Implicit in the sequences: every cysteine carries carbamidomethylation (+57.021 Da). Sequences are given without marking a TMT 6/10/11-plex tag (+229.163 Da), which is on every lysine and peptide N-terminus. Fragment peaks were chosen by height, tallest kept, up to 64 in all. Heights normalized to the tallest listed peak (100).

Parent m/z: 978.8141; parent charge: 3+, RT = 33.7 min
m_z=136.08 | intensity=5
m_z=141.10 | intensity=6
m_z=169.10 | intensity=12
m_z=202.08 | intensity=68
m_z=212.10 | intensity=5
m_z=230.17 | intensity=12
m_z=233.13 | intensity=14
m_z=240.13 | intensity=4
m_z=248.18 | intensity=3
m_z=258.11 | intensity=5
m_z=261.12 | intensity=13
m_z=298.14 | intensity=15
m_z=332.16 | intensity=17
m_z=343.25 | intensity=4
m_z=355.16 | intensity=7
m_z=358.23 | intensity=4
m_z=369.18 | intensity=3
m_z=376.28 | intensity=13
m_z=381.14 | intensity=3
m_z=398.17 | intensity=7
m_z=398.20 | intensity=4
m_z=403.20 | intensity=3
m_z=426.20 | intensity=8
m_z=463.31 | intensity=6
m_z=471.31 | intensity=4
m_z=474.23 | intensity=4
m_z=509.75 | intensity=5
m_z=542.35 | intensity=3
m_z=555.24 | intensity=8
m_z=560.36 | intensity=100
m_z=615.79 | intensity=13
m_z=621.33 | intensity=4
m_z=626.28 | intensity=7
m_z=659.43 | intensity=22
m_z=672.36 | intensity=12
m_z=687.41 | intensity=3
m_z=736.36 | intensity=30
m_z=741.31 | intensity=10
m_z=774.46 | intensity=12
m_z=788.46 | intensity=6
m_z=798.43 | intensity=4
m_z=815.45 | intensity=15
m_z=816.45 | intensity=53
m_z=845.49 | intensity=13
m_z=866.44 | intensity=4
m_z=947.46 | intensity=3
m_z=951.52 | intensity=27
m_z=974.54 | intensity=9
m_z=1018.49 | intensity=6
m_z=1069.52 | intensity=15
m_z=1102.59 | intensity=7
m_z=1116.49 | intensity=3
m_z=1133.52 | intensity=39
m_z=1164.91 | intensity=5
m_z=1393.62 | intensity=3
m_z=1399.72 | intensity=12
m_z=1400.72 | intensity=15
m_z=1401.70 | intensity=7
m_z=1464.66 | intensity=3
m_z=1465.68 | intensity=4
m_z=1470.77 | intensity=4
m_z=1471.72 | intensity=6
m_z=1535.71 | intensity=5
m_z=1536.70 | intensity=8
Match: LMM[Oxidation]DPNADPYAAPAEGAEADVPSK
Chance of being right: 50%
Next best: LM[Oxidation]MDPNADPYAAPAEGAEADVPSK [45%]
The doubt is over which residue is modified.
Protein match: (Fe-S)-binding protein (EU348_13325, A0A411DP28) | Residues: 271-294
Marked peaks under the best match:
m_z=136.08 | intensity=5 | label=imm Y
m_z=141.10 | intensity=6 | label=AP-CO internal
m_z=169.10 | intensity=12 | label=AP internal
m_z=202.08 | intensity=68 | label=?
m_z=212.10 | intensity=5 | label=PN internal
m_z=230.17 | intensity=12 | label=whole tag
m_z=233.13 | intensity=14 | label=PY-CO internal
m_z=240.13 | intensity=4 | label=AAP internal
m_z=248.18 | intensity=3 | label=?
m_z=258.11 | intensity=5 | label=AEG internal
m_z=261.12 | intensity=13 | label=PY internal
m_z=298.14 | intensity=15 | label=PAE internal
m_z=332.16 | intensity=17 | label=PYA internal
m_z=343.25 | intensity=4 | label=b1
m_z=355.16 | intensity=7 | label=PAEG internal
m_z=358.23 | intensity=4 | label=?
m_z=369.18 | intensity=3 | label=APAE internal
m_z=376.28 | intensity=13 | label=y1
m_z=381.14 | intensity=3 | label=?
m_z=398.17 | intensity=7 | label=DPNA internal
m_z=398.20 | intensity=4 | label=?
m_z=403.20 | intensity=3 | label=PYAA internal
m_z=426.20 | intensity=8 | label=PAEGA internal
m_z=463.31 | intensity=6 | label=y2
m_z=471.31 | intensity=4 | label=?
m_z=474.23 | intensity=4 | label=?
m_z=509.75 | intensity=5 | label=?
m_z=542.35 | intensity=3 | label=y3-H2O
m_z=555.24 | intensity=8 | label=PAEGAE internal
m_z=560.36 | intensity=100 | label=y3
m_z=615.79 | intensity=13 | label=?
m_z=621.33 | intensity=4 | label=b3
m_z=626.28 | intensity=7 | label=?
m_z=659.43 | intensity=22 | label=y4
m_z=672.36 | intensity=12 | label=b4-CH4SO
m_z=687.41 | intensity=3 | label=?
m_z=736.36 | intensity=30 | label=b4
m_z=741.31 | intensity=10 | label=?
m_z=774.46 | intensity=12 | label=y5
m_z=788.46 | intensity=6 | label=?
m_z=798.43 | intensity=4 | label=?
m_z=815.45 | intensity=15 | label=?
m_z=816.45 | intensity=53 | label=?
m_z=845.49 | intensity=13 | label=y6
m_z=866.44 | intensity=4 | label=?
m_z=947.46 | intensity=3 | label=b6
m_z=951.52 | intensity=27 | label=?
m_z=974.54 | intensity=9 | label=y7
m_z=1018.49 | intensity=6 | label=b7
m_z=1069.52 | intensity=15 | label=b8-CH4SO
m_z=1102.59 | intensity=7 | label=y9
m_z=1116.49 | intensity=3 | label=b8-NH3
m_z=1133.52 | intensity=39 | label=b8
m_z=1164.91 | intensity=5 | label=?
m_z=1393.62 | intensity=3 | label=b10
m_z=1399.72 | intensity=12 | label=y12
m_z=1400.72 | intensity=15 | label=y12 isotope
m_z=1401.70 | intensity=7 | label=?
m_z=1464.66 | intensity=3 | label=b11
m_z=1465.68 | intensity=4 | label=b11 isotope
m_z=1470.77 | intensity=4 | label=y13
m_z=1471.72 | intensity=6 | label=?
m_z=1535.71 | intensity=5 | label=b12
m_z=1536.70 | intensity=8 | label=b12 isotope

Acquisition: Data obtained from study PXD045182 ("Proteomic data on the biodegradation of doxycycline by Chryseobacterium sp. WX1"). The biological source of the sample is Chryseobacterium sp. P567. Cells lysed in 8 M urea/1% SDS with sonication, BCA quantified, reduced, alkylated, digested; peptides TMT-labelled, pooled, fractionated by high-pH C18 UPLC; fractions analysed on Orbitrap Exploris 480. Sample details: strain: WX1; material: cells; time: 24 h; medium: doxycycline degradation medium. Digestion protease: trypsin. For these measurements the instrument was Orbitrap Exploris 480 and fragmentation was done by HCD.